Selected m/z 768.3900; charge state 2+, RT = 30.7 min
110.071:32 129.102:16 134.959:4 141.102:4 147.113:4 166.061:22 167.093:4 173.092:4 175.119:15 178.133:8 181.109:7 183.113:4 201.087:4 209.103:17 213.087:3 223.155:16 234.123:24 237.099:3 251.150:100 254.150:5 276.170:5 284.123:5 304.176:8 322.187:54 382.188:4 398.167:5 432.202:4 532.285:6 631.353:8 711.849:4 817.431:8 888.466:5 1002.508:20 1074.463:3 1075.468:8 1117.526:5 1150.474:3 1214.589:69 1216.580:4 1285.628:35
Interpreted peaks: y1 at 175.119, y2 at 276.170, y4 at 532.285, y5 at 631.353, y6 at 817.431, y7 at 888.466, y8 at 1002.508, y10 at 1214.589, y11 at 1285.628, y12++ at 711.849, b2 at 251.150, b3 at 322.187, b3-H2O at 304.176, a2 at 223.155, internal HA-CO at 181.109, internal HA at 209.103, internal PD at 213.087, internal APD at 284.123, internal APDN at 398.167, imm H at 110.071
Putative peptide: LHAPDNAWVQQTR (confidence 99%)
Chemical formula: C67H102N22O20
Calculated monoisotopic mass: 1534.7641 Da
Cleavages seen: 10 of 12
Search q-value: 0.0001
Species: Escherichia coli
Observed mass: 1534.765 Da

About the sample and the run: The specimen is from Escherichia coli. The sample was digested using trypsin. Data were collected with HCD fragmentation on Q Exactive.